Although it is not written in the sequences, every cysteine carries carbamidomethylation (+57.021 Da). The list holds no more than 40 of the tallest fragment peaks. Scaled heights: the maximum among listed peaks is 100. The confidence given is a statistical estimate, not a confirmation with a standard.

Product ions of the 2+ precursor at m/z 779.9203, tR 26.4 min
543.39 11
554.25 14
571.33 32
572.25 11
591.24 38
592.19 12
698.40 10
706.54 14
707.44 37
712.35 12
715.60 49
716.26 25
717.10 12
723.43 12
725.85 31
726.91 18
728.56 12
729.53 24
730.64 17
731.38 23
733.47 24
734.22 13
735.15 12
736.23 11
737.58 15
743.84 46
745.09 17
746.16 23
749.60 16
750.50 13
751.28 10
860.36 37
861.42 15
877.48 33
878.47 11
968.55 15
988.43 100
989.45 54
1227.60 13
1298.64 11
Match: [-17.0265]-QPRPEPTAKPAAANK (prob. 0.99)
Modifications: cyclisation to pyroglutamate on the N-terminus
Formula: C68H111N21O21
Precursor error: -0.2 ppm
Share of listed intensity explained: 40%
Backbone bonds with an ion: 6 of 14
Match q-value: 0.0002
Protein match: Cytoskeleton-associated protein CAP5.5 (TCDM_05540, V5DES7)
Protein positions: 10-24
Observed mass: 1557.826 Da
Residues the ladder does not order: Q1-E5, P6-A8, N14-K15
Assigned peaks: 543.39 (b10^2+), 554.25 (y6-NH3), 571.33 (y6), 572.25 (y6 13C), 591.24 (b5), 592.19 (b5 13C), 860.36 (b8), 861.42 (b8 13C), 968.55 (y10), 988.43 (b9), 989.45 (b9 13C), 1227.60 (b12), 1298.64 (b13)

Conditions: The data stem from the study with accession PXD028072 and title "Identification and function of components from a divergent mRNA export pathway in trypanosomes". Source species: Trypanosoma cruzi Dm28c. Recorded for this sample: strain: Dm28c; genotype: wild type. The peptides come from proteins digested with trypsin. Note that the instrument was LTQ Orbitrap XL ETD. Fragment tolerance: 0.5 m/z.